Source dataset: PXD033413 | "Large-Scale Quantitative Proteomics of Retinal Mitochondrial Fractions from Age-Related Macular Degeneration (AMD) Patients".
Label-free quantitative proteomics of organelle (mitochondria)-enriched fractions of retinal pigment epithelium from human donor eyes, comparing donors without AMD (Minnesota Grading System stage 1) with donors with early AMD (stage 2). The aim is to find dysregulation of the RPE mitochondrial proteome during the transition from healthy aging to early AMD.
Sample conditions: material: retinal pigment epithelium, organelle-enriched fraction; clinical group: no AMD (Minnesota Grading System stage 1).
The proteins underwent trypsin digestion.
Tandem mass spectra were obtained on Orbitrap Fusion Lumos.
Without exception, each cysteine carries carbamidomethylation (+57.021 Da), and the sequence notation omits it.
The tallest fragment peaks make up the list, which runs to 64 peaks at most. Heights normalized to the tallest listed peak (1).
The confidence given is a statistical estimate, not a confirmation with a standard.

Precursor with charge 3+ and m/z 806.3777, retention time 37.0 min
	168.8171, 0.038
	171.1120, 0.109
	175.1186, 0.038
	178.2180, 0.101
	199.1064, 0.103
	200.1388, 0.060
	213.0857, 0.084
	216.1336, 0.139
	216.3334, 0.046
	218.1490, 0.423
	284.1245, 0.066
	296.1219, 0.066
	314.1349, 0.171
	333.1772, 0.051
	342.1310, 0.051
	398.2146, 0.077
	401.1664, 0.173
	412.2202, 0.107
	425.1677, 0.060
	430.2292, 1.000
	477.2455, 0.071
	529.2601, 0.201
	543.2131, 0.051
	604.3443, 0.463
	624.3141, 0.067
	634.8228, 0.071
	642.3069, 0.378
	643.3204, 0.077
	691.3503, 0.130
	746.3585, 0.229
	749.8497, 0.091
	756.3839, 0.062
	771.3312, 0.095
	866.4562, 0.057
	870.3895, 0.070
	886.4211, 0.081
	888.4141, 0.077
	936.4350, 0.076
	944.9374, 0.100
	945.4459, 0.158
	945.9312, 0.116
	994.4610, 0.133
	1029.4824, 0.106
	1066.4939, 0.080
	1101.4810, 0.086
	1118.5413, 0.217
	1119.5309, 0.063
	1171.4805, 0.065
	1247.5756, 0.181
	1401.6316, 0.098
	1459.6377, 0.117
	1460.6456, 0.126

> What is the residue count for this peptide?
21 residues long.

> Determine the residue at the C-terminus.
The residue is lysine (K).

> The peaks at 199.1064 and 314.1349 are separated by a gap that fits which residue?
Measured gap 115.0285 versus residue mass 115.0269: a match to aspartate (D).

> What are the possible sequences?
PTDSKPEDWDKPEHIPDPDAK, probability 99%

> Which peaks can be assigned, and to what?
171.1120 [a2], 199.1064 [b2], 200.1388 [y2-H2O], 213.0857 [PD internal], 216.1336 [SK internal], 218.1490 [y2], 284.1245 [PDA internal], 296.1219 [b3-H2O], 314.1349 [b3], 333.1772 [y3], 342.1310 [PED internal], 401.1664 [b4], 412.2202 [y4-H2O], 425.1677 [PDPD internal], 430.2292 [y4], 477.2455 [PEHI internal], 529.2601 [b5], 642.3069 [y6], 771.3312 [PEDWDK internal], 870.3895 [b8], 888.4141 [b15++], 936.4350 [y16-NH3++], 944.9374 [y16++], 945.4459 [y16++ isotope], 994.4610 [b17++], 1118.5413 [y10], 1171.4805 [b10]